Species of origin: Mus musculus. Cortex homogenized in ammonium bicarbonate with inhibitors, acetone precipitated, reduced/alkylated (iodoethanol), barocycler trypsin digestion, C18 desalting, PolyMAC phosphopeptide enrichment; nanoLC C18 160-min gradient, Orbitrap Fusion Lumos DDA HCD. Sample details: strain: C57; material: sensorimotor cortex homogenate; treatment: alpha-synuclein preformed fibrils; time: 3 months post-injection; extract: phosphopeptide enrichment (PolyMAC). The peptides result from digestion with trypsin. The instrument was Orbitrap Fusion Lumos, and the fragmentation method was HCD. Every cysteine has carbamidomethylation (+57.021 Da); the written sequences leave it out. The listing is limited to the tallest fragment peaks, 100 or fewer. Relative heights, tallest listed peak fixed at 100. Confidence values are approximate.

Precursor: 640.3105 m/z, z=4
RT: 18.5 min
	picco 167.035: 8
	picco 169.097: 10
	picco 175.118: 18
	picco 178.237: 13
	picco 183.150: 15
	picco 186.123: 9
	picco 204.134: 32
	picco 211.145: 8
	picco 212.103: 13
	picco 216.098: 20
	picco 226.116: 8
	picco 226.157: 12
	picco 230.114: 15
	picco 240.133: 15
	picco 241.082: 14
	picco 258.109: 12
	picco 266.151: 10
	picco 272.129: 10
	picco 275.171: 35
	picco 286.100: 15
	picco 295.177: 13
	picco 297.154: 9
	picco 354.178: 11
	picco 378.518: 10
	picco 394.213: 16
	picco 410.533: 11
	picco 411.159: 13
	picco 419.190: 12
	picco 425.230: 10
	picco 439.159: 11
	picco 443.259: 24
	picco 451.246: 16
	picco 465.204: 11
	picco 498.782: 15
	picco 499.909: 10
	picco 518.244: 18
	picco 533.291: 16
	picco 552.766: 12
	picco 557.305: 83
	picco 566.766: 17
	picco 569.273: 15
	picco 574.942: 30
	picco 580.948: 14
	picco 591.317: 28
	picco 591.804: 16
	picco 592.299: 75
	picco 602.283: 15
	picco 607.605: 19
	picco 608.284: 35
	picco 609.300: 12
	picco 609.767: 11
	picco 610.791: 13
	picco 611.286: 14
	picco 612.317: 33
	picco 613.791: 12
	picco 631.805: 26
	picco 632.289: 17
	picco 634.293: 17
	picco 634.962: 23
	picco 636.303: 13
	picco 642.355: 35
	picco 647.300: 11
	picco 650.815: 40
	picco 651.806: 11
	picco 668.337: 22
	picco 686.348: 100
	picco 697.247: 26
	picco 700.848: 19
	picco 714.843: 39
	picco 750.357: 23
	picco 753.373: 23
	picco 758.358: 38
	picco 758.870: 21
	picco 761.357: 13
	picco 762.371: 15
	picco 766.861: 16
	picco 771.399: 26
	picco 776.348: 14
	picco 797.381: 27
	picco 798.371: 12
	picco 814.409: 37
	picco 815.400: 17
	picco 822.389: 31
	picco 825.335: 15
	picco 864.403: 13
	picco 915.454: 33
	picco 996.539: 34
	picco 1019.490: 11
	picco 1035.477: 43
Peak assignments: y2-H2O at 186.123 | y2 at 204.134 | internal GGP at 212.103 | internal PAA at 240.133 | internal PPA at 266.151 | y3 at 275.171 | internal PAQ at 297.154 | b11(3+) at 410.533 | b4 at 439.159 | y5 at 443.259 | b9(2+) at 518.244 | y7 at 557.305 | b10(2+) at 566.766 | internal PPAQSQ at 609.300 | b12(2+) at 650.815 | y8-H2O at 668.337 | y8 at 686.348 | b6 at 697.247 | b13(2+) at 714.843 | y16-H2O(2+) at 753.373 | b14(2+) at 758.358 | y16(2+) at 762.371 | y9-NH3 at 797.381 | y9 at 814.409 | b15(2+) at 822.389 | b7 at 825.335 | b16-NH3(2+) at 864.403 | y10 at 915.454 | b9 at 1035.477
Top hit: [+27.9949]-SEGHEEKPLPPAQSQTQEGGPAAGK, probability 65%
Neutral mass: 2557.213 Da